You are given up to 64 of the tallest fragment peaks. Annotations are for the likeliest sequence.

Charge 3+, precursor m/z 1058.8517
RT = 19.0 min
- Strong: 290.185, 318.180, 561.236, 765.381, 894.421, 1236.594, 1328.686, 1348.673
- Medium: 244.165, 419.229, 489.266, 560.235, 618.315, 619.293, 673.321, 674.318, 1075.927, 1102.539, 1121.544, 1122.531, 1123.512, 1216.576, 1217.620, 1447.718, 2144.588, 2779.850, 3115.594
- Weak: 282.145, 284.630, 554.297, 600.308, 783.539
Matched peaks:
489.27	y4
765.38	y6
894.42	y7
1121.54	y9
1348.67	y11
1447.72	y12
318.18	b2
419.23	b3
618.32	b5
1123.51	b9
1236.59	b10
600.31	b5-H2O
290.19	a2
1122.53	y9+i
Sequences that fit:
- [Carbamidomethyl]-FLTAQNYNNIFENTVLNNLEFEDNLK, very weak
Observed mass: 3173.533 Da

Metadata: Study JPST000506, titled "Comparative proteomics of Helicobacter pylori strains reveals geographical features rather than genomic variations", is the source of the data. Sample conditions: organism: Helicobacter pylori. Proteolysis was carried out with trypsin.